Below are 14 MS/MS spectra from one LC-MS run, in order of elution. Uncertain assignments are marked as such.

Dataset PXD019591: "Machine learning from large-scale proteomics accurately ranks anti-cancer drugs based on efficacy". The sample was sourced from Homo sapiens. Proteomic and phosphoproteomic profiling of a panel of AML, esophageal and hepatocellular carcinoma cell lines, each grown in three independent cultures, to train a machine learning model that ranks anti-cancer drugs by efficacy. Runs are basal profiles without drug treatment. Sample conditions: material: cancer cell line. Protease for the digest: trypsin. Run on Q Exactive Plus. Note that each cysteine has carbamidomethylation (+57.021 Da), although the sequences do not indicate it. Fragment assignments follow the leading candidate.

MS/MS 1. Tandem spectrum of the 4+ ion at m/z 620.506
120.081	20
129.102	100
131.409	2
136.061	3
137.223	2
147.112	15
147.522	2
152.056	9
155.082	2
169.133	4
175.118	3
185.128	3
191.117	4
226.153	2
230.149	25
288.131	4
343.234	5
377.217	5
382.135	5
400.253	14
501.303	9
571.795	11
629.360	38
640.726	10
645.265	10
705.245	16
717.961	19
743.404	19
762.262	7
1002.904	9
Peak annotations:
| m/z | ion |
|---|---|
| 147.112 | y1 |
| 343.234 | y3 |
| 400.253 | y4 |
| 501.303 | y5 |
| 629.360 | y7 |
| 743.404 | y8 |
| 230.149 | b2 |
| 377.217 | b3 |
| 129.102 | y1-H2O |
| 1002.904 | y19-H3PO4++ |
| 155.082 | int(GP) |
| 382.135 | int(DEH) |
| 120.081 | imm. F |
Call: TKFAS(+79.97)DDEHDEHDENGATGPVK [0.90]
Elemental formula: C99H148N29O44P
Monoisotopic mass: 2477.9973 Da
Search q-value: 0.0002
Precursor neutral mass: 2477.995 Da

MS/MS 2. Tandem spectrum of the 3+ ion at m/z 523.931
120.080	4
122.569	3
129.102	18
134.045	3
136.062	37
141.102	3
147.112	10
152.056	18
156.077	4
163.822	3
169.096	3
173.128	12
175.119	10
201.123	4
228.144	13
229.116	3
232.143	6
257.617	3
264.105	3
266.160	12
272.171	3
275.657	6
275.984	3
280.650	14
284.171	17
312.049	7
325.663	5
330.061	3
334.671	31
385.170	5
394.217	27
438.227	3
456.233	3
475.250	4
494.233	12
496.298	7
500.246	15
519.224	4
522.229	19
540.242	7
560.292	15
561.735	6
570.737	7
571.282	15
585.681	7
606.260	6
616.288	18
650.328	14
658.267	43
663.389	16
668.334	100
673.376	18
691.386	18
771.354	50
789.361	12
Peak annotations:
| m/z | ion |
|---|---|
| 147.112 | y1 |
| 284.171 | y2 |
| 500.246 | y4 |
| 571.282 | y5 |
| 668.334 | y6 |
| 334.671 | y6++ |
| 228.144 | b2 |
| 789.361 | b7 |
| 129.102 | y1-H2O |
| 266.160 | y2-H2O |
| 650.328 | y6-H2O |
| 325.663 | y6-H2O++ |
| 394.217 | b4-H3PO4 |
| 658.267 | b6-H2O |
| 691.386 | b7-H3PO4 |
| 771.354 | b7-H2O |
| 141.102 | int(AP-CO) |
| 169.096 | int(AP) |
| 173.128 | int(SL-CO) |
| 201.123 | int(SL) |
| 385.170 | int(PASE) |
| 522.229 | int(PASEH) |
Call: RAPS(+79.97)PSLLPASEHK [0.98]
Elemental formula: C65H109N20O23P
Monoisotopic mass: 1568.7712 Da
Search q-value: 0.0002
Precursor neutral mass: 1568.771 Da

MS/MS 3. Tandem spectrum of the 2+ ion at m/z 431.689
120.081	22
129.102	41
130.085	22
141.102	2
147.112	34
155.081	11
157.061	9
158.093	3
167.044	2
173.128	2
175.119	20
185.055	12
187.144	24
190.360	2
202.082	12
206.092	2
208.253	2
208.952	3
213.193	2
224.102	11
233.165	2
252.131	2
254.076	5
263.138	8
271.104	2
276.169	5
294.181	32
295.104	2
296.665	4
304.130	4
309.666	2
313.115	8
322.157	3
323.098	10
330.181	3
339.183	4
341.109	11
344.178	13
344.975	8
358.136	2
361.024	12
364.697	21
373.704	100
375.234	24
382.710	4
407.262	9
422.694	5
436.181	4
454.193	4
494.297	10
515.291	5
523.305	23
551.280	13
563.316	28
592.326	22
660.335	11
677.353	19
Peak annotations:
| m/z | ion |
|---|---|
| 147.112 | y1 |
| 294.181 | y2 |
| 407.262 | y3 |
| 494.297 | y4 |
| 202.082 | b2 |
| 129.102 | y1-H2O |
| 130.085 | y1-NH3 |
| 276.169 | y2-H2O |
| 563.316 | y5-H3PO4 |
| 339.183 | y6-H3PO4++ |
| 185.055 | b2-NH3 |
| 271.104 | b3-H3PO4 |
| 358.136 | b4-H3PO4 |
| 120.081 | imm. F |
Call: SNS(+79.97)SLFK [0.98]
Elemental formula: C34H56N9O15P
Monoisotopic mass: 861.3633 Da
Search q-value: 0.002
Precursor neutral mass: 861.363 Da

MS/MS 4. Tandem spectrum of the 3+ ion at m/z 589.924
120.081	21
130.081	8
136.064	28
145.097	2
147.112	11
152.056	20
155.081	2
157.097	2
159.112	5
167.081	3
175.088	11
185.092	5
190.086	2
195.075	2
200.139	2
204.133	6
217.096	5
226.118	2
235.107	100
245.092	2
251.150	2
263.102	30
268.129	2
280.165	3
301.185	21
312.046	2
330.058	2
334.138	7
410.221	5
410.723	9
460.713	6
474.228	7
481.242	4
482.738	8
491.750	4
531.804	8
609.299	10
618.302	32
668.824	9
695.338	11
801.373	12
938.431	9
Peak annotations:
| m/z | ion |
|---|---|
| 147.112 | y1 |
| 204.133 | y2 |
| 301.185 | y3 |
| 263.102 | b2 |
| 334.138 | b3 |
| 801.373 | y8-H3PO4 |
| 938.431 | y9-H3PO4 |
| 618.302 | y12-H3PO4++ |
| 668.824 | y13-H3PO4++ |
| 245.092 | b2-H2O |
| 235.107 | a2 |
| 155.081 | int(PG) |
| 157.097 | int(PS-CO) |
| 167.081 | int(PS-H2O) |
| 185.092 | int(PS) |
| 251.150 | int(LH) |
| 120.081 | imm. F |
Call: DFATPSLHTSDQS(+79.97)PGK [0.80]; or DFATPSLHTS(+79.97)DQSPGK [0.15]; or DFATPSLHT(+79.97)SDQSPGK [0.05]
Precursor neutral mass: 1766.750 Da

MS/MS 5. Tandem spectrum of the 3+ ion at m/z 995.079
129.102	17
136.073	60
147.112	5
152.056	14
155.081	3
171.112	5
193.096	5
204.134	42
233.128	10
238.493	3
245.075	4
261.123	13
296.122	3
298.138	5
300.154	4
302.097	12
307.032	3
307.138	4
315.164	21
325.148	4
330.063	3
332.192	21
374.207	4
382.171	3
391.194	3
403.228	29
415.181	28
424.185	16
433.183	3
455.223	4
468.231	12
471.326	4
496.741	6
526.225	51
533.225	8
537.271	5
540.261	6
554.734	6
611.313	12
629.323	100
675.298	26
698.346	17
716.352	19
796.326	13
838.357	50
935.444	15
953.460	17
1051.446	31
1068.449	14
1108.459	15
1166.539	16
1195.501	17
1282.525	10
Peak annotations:
| m/z | ion |
|---|---|
| 147.112 | y1 |
| 204.134 | y2 |
| 332.192 | y3 |
| 403.228 | y4 |
| 629.323 | y6 |
| 315.164 | y6++ |
| 796.326 | y7 |
| 1051.446 | y10 |
| 526.225 | y10++ |
| 1108.459 | y11 |
| 554.734 | y11++ |
| 1195.501 | y12 |
| 1282.525 | y13 |
| 171.112 | b2 |
| 300.154 | b3 |
| 415.181 | b4 |
| 675.298 | b6 |
| 838.357 | b7 |
| 1068.449 | b9 |
| 129.102 | y1-H2O |
| 611.313 | y6-H2O |
| 698.346 | y7-H3PO4 |
| 953.460 | y10-H3PO4 |
| 155.081 | int(GP) |
| 233.128 | int(PY-CO) |
| 245.075 | int(ED) |
| 261.123 | int(PY) |
| 298.138 | int(PEA) |
| 302.097 | int(GED) |
| 424.185 | int(PYY) |
| 136.073 | imm. Y |
Call: LGEDPYYTENGGGQGYSSGPGTS(+79.97)PEAQGK [0.95]
Elemental formula: C123H180N33O52P
Monoisotopic mass: 2982.2193 Da
Precursor neutral mass: 2982.215 Da

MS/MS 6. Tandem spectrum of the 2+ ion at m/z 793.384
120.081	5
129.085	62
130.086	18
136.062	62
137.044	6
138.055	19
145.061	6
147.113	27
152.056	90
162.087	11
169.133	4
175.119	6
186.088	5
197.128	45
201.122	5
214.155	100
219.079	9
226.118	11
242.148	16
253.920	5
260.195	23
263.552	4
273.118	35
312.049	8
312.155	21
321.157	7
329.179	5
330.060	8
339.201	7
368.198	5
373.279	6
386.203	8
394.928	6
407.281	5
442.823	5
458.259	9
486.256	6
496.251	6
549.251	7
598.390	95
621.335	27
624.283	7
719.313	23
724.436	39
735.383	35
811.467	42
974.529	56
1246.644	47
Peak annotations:
| m/z | ion |
|---|---|
| 147.113 | y1 |
| 260.195 | y2 |
| 373.279 | y3 |
| 598.390 | y5 |
| 242.148 | b2 |
| 329.179 | b3 |
| 386.203 | b4 |
| 130.086 | y1-NH3 |
| 724.436 | y7-H3PO4 |
| 811.467 | y8-H3PO4 |
| 974.529 | y9-H3PO4 |
| 1246.644 | y12-H3PO4 |
| 312.155 | b3-NH3 |
| 368.198 | b4-H2O |
| 496.251 | b5-H2O |
| 214.155 | a2 |
| 145.061 | int(SG) |
| 186.088 | int(GQ) |
| 201.122 | int(IS) |
| 226.118 | int(PQ) |
| 273.118 | int(SGQ) |
| 339.201 | int(PQL) |
Call: QISGQYSGS(+79.97)PQLLK [0.95]
Elemental formula: C66H109N18O25P
Monoisotopic mass: 1584.7549 Da
Precursor neutral mass: 1584.753 Da

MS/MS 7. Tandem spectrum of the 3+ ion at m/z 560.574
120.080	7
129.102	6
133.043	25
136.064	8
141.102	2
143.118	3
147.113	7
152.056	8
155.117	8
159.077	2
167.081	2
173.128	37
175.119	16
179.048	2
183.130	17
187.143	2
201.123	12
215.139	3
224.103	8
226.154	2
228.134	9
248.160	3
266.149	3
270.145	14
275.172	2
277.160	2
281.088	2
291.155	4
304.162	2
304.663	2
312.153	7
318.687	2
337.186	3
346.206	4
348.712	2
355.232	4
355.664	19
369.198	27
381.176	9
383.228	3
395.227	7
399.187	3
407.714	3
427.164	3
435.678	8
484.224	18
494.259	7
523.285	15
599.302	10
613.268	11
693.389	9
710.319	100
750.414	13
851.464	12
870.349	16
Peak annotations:
| m/z | ion |
|---|---|
| 175.119 | y1 |
| 369.198 | y3 |
| 484.224 | y4 |
| 613.268 | y5 |
| 710.319 | y6 |
| 355.664 | y6++ |
| 870.349 | y7 |
| 435.678 | y7++ |
| 201.123 | b2 |
| 427.164 | y7-NH3++ |
| 270.145 | b3-H3PO4 |
| 383.228 | b4-H3PO4 |
| 599.302 | b6-H3PO4 |
| 173.128 | a2 |
| 281.088 | int(LS(+79.97)) |
| 133.043 | imm. C(cam) |
Call: SLS(+79.97)IESLCPEDGHR [0.70]; or S(+79.97)LSIESLCPEDGHR [0.15]; or SLSIES(+79.97)LCPEDGHR [0.15]
Precursor neutral mass: 1678.700 Da

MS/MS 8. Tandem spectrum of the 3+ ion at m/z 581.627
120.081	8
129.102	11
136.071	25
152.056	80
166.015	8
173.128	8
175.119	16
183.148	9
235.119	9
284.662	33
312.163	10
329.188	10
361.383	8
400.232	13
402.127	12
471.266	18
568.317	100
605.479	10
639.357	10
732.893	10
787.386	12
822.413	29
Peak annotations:
| m/z | ion |
|---|---|
| 175.119 | y1 |
| 329.188 | y3 |
| 400.232 | y4 |
| 471.266 | y5 |
| 568.317 | y6 |
| 284.662 | y6++ |
| 639.357 | y7 |
| 312.163 | y3-NH3 |
| 822.413 | b8-H3PO4 |
Call: M(+15.99)VQLS(+79.97)PPALAAPAAPGR [0.90]
Elemental formula: C73H124N21O24PS
Monoisotopic mass: 1741.8586 Da
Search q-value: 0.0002
Precursor neutral mass: 1741.859 Da

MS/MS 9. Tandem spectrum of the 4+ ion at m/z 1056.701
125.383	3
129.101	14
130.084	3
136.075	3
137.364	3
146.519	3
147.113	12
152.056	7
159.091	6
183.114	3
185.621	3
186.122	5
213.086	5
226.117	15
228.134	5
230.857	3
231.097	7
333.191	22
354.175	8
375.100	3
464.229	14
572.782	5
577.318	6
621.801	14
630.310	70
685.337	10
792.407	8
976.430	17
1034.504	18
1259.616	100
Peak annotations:
| m/z | ion |
|---|---|
| 147.113 | y1 |
| 333.191 | y2 |
| 464.229 | y3 |
| 577.318 | y4 |
| 792.407 | y6 |
| 1034.504 | y8 |
| 1259.616 | y10 |
| 630.310 | y10++ |
| 129.101 | y1-H2O |
| 130.084 | y1-NH3 |
| 572.782 | y9-H2O++ |
| 621.801 | y10-NH3++ |
| 685.337 | y11-H2O++ |
| 213.086 | int(TE-H2O) |
| 226.117 | int(QP) |
| 228.134 | int(LN) |
| 231.097 | int(TE) |
| 354.175 | int(QPQ) |
| 136.075 | imm. Y |
| 159.091 | imm. W |
Call: YGTELNQGDMKPPS(+79.97)YDSDEGNETEVQPQQNSQLMWK [0.20]; or YGTELNQGDMKPPSYDS(+79.97)DEGNETEVQPQQNSQLMWK [0.20]; or YGT(+79.97)ELNQGDMKPPSYDSDEGNETEVQPQQNSQLMWK [0.10]; or YGTELNQGDMKPPSYDSDEGNET(+79.97)EVQPQQNSQLMWK [0.10]; or something else [0.40]
Precursor neutral mass: 4222.775 Da

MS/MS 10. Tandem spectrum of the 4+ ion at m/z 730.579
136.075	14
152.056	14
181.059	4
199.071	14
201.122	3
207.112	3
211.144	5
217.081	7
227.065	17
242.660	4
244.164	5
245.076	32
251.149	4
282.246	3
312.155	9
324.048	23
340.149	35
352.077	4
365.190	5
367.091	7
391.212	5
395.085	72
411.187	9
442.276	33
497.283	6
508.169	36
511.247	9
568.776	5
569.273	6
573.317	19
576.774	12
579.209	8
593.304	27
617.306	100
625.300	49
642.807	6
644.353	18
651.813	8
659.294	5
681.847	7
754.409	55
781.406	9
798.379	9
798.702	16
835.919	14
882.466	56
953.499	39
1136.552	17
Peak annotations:
| m/z | ion |
|---|---|
| 442.276 | y4 |
| 573.317 | y5 |
| 644.353 | y6 |
| 781.406 | y7 |
| 391.212 | y7++ |
| 1136.552 | y10 |
| 568.776 | y10++ |
| 617.306 | y11++ |
| 245.076 | b2 |
| 511.247 | y9-H2O++ |
| 651.813 | y12-H3PO4++ |
| 227.065 | b2-H2O |
| 340.149 | b3-H2O |
| 411.187 | b4-H2O |
| 217.081 | a2 |
| 365.190 | int(NHI) |
| 136.075 | imm. Y |
| 569.273 | y10++ isotope |
Call: EDLAYM(+15.99)NHIMVSVS(+79.97)PPEEHAMPIGR [0.70]; or EDLAY(+79.97)MNHIM(+15.99)VSVSPPEEHAMPIGR [0.10]; or EDLAYM(+15.99)NHIMVS(+79.97)VSPPEEHAMPIGR [0.05]; or EDLAY(+79.97)M(+15.99)NHIMVSVSPPEEHAMPIGR [0.05]
Precursor neutral mass: 2918.287 Da

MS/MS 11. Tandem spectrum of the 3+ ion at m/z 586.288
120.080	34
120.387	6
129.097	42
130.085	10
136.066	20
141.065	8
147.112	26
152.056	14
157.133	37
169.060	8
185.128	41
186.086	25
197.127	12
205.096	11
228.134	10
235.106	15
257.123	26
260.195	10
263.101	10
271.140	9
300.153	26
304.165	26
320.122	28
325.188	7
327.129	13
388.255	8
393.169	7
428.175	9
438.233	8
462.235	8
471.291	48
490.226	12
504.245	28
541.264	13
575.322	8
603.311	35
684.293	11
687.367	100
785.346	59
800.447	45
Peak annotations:
| m/z | ion |
|---|---|
| 147.112 | y1 |
| 260.195 | y2 |
| 388.255 | y3 |
| 684.293 | y5 |
| 785.346 | y6 |
| 393.169 | y6++ |
| 185.128 | b2 |
| 300.153 | b3 |
| 504.245 | b5 |
| 603.311 | b6 |
| 130.085 | y1-NH3 |
| 471.291 | y4-H3PO4 |
| 687.367 | y6-H3PO4 |
| 800.447 | y7-H3PO4 |
| 157.133 | a2 |
| 186.086 | int(GQ) |
| 205.096 | int(FG) |
| 228.134 | int(GVA) |
| 235.106 | int(DF-CO) |
| 257.123 | int(AGQ) |
| 263.101 | int(DF) |
| 304.165 | int(FGV) |
| 320.122 | int(DFG) |
| 120.080 | imm. F |
Call: LADFGVAGQLTDT(+79.97)QIK [0.98]
Elemental formula: C74H122N19O28P
Monoisotopic mass: 1755.8444 Da
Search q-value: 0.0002
Precursor neutral mass: 1755.842 Da

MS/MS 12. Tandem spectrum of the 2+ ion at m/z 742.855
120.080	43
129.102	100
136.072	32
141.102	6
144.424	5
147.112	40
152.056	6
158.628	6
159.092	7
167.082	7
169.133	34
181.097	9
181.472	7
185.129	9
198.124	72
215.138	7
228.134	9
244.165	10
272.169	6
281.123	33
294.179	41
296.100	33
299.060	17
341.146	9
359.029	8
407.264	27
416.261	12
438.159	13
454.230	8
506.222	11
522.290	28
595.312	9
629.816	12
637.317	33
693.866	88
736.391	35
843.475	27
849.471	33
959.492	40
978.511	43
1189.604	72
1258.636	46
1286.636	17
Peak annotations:
| m/z | ion |
|---|---|
| 147.112 | y1 |
| 294.179 | y2 |
| 407.264 | y3 |
| 522.290 | y4 |
| 637.317 | y5 |
| 736.391 | y6 |
| 849.471 | y7 |
| 978.511 | y8 |
| 1189.604 | y10 |
| 595.312 | y10++ |
| 296.100 | b2 |
| 129.102 | y1-H2O |
| 1258.636 | y11-H3PO4 |
| 629.816 | y11-H3PO4++ |
| 198.124 | b2-H3PO4 |
| 693.866 | precursor-H3PO4++ |
| 341.146 | int(PNE) |
| 454.230 | int(PNEL) |
| 120.080 | imm. F |
Call: KS(+79.97)PNELVDDLFK [0.99]
Elemental formula: C63H102N15O24P
Monoisotopic mass: 1483.6960 Da
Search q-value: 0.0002
Precursor neutral mass: 1483.695 Da

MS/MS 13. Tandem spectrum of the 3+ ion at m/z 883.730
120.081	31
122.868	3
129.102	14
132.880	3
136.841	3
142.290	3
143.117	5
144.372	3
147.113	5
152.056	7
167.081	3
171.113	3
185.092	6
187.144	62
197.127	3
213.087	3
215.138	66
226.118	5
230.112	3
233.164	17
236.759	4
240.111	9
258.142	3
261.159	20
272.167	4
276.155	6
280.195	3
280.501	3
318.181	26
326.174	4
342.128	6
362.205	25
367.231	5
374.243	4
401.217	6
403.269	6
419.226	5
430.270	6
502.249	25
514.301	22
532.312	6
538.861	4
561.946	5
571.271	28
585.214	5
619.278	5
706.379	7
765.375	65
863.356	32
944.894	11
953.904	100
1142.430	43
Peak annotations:
| m/z | ion |
|---|---|
| 147.113 | y1 |
| 276.155 | y2 |
| 502.249 | y4 |
| 863.356 | y7 |
| 215.138 | b2 |
| 362.205 | b3 |
| 532.312 | b5 |
| 129.102 | y1-H2O |
| 258.142 | y2-H2O |
| 571.271 | y5-H3PO4 |
| 765.375 | y7-H3PO4 |
| 953.904 | y17-H3PO4++ |
| 197.127 | b2-H2O |
| 514.301 | b5-H2O |
| 187.144 | a2 |
| 143.117 | int(LG-CO) |
| 171.113 | int(LG) |
| 185.092 | int(PD-CO) |
| 213.087 | int(PD) |
| 233.164 | int(LF-CO) |
| 261.159 | int(LF) |
| 318.181 | int(FLG) |
| 342.128 | int(PDE) |
| 374.243 | int(LFL) |
| 120.081 | imm. F |
Call: TLFLGIPDENFEDHSAPPS(+79.97)PEEK [0.90]
Elemental formula: C115H170N27O43P
Monoisotopic mass: 2648.1683 Da
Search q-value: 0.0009
Precursor neutral mass: 2648.168 Da

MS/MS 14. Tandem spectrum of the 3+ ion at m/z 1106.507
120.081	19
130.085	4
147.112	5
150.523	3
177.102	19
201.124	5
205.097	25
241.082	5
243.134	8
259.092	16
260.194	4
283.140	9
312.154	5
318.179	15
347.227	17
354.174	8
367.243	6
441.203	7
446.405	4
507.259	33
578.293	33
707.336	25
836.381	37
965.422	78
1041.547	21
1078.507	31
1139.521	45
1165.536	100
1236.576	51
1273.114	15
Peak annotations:
| m/z | ion |
|---|---|
| 147.112 | y1 |
| 260.194 | y2 |
| 347.227 | y3 |
| 507.259 | y4 |
| 578.293 | y5 |
| 707.336 | y6 |
| 354.174 | y6++ |
| 836.381 | y7 |
| 965.422 | y8 |
| 1078.507 | y9 |
| 1165.536 | y10 |
| 1273.114 | y23++ |
| 205.097 | b2 |
| 318.179 | b3 |
| 1139.521 | b11 |
| 1236.576 | b12 |
| 130.085 | y1-NH3 |
| 1041.547 | b11-H3PO4 |
| 177.102 | a2 |
| 201.124 | int(LS) |
| 241.082 | int(EE-H2O) |
| 243.134 | int(LE) |
| 259.092 | int(EE) |
| 283.140 | int(PAN) |
| 367.243 | int(PLR) |
| 120.081 | imm. F |
Call: GFLSSGGS(+79.97)PLRPANASLEEMASLEEEACSLK [0.70]; or GFLSS(+79.97)GGSPLRPANASLEEMASLEEEACSLK [0.20]; or GFLS(+79.97)SGGSPLRPANASLEEMASLEEEACSLK [0.10]
Precursor neutral mass: 3316.499 Da